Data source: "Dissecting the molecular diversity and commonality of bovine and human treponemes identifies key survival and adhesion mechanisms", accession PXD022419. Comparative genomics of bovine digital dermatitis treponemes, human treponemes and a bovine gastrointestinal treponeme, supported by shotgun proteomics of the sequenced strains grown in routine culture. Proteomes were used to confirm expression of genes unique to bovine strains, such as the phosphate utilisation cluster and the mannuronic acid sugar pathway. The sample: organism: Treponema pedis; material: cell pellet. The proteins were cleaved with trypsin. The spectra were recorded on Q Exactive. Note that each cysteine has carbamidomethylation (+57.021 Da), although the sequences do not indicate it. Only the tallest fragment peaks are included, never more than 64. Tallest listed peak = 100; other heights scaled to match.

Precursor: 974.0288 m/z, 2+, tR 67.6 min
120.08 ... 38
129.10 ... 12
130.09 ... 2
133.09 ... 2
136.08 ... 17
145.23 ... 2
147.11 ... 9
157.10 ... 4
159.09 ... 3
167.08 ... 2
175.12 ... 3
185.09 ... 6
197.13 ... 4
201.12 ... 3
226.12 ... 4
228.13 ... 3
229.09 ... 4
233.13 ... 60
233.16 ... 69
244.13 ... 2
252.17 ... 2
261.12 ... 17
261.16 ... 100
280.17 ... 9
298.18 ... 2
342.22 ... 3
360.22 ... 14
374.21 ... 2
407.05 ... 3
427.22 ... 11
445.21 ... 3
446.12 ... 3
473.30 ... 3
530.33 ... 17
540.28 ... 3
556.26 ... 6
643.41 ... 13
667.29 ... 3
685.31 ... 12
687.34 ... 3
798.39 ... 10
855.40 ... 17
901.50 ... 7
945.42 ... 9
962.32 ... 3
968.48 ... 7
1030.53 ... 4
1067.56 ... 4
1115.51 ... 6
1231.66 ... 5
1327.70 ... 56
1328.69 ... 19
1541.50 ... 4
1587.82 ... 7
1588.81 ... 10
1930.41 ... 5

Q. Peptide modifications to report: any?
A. Nope.

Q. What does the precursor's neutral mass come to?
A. A neutral mass of 1946.043 Da follows from (m/z − 1.00728) × 2.

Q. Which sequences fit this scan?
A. LFVPYPSLEEEIGIVNK (0.98)

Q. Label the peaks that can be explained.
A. y1 = 147.11, y4 = 473.30, y5 = 530.33, y6 = 643.41, y8 = 901.50, y9 = 1030.53, y12 = 1327.70, b2 = 261.16, b3 = 360.22, b14 = 1587.82, y1-H2O = 129.10, y1-NH3 = 130.09, y2-NH3 = 244.13, b3-H2O = 342.22, a2 = 233.16, internal PS-CO = 157.10, internal PS-H2O = 167.08, internal PS = 185.09, internal VP = 197.13, internal SL = 201.12, internal PY-CO = 233.13, internal PY = 261.12, internal PSL-H2O = 280.17, internal PSL = 298.18, internal PSLE = 427.22, internal PYPS = 445.21, internal PSLEE = 556.26, internal PSLEEE = 685.31, F immonium = 120.08, Y immonium = 136.08, b14 13C = 1588.81

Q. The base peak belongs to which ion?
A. The annotation at m/z 261.16 is b2, which stands for the first 2 residues (LF), charge 1+.